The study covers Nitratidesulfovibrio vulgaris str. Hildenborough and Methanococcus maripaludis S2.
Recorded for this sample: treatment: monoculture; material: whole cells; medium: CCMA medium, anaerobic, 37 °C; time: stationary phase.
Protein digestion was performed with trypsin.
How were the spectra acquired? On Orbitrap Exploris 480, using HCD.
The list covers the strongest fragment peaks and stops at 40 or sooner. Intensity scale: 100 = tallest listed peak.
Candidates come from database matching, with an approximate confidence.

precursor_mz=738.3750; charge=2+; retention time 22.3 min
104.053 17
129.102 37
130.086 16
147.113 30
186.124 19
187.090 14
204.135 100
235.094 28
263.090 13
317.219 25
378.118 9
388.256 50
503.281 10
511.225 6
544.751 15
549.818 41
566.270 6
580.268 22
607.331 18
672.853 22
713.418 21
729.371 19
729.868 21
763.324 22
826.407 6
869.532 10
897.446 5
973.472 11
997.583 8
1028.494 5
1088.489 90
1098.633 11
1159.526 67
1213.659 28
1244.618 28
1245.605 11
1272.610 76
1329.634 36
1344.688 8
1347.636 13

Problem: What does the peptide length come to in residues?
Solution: 13 residues long.

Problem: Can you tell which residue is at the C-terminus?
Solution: Lysine, i.e. K.

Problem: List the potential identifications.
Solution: MMDTQRPLDALGK
Chance of being right: 0.99
Other contenders: nothing close

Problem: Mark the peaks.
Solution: {"204.14": "y2", "1088.49": "b9", "1272.61": "b11", "1159.53": "b10", "388.26": "y4", "549.82": "y10^2+", "129.10": "y1-18", "1329.63": "b12", "147.11": "y1", "1213.66": "y11", "1244.62": "a11", "235.09": "a2", "317.22": "y3", "763.32": "b6", "580.27": "b10^2+", "672.85": "y12^2+", "713.42": "y7", "729.87": "parent-17^2+", "729.37": "parent-18^2+", "186.12": "y2-18", "607.33": "y11^2+", "104.05": "imm. M", "130.09": "y1-17", "544.75": "b9^2+", "263.09": "b2", "973.47": "b8", "1098.63": "y10", "503.28": "y5", "869.53": "y8", "378.12": "b3", "997.58": "y9", "1344.69": "y12"}